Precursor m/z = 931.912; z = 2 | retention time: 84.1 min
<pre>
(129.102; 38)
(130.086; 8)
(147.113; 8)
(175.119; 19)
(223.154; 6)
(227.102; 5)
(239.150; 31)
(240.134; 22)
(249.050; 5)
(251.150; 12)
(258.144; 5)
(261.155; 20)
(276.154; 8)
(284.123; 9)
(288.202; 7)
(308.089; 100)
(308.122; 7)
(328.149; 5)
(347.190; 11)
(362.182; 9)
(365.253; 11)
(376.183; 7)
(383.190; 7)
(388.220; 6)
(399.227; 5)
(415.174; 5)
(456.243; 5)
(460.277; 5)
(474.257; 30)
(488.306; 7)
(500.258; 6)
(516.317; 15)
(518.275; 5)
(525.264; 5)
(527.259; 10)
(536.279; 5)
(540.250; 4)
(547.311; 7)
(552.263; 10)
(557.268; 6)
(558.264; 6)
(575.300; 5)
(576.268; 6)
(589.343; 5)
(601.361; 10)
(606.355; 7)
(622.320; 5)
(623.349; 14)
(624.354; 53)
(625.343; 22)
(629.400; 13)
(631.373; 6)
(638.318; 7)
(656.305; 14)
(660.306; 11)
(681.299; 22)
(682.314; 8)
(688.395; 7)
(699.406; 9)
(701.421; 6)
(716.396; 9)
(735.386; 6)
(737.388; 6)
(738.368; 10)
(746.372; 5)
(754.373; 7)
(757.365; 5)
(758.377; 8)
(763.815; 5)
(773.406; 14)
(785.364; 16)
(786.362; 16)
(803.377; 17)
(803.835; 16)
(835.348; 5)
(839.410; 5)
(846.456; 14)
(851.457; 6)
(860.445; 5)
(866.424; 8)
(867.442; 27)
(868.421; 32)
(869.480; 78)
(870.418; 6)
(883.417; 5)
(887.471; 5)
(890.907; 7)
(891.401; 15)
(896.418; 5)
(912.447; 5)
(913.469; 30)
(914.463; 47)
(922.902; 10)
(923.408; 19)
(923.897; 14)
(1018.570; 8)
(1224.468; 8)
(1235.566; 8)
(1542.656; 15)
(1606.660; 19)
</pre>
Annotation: 129.102 y1-H2O, 130.086 y1-NH3, 147.113 y1, 239.150 b2-H2O, 240.134 b2-NH3, 261.155 y3, 376.183 y4, 576.268 y6, 622.320 b6-NH3, 754.373 b7, 803.835 y15(2+), 922.902 parent-H2O(2+), 923.408 parent-H2O(2+)+i, 1224.468 y11, 1542.656 y15-CH4SO, 1606.660 y15
Best hit: QKPADVDM(+15.99)QEEEADGGK (very likely)
Monoisotopic mass: 1861.8000 Da
Protein match: Protein LLP homolog (llph, Q3B748)
Species: Danio rerio
Order taken from the database: Q1-K2, P3-V6, M8-E11, E12-A13

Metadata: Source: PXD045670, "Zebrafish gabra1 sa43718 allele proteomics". The specimen is from Danio rerio. The sample: material: whole brain homogenate. The digest was prepared with trypsin. For these measurements the instrument was Q Exactive.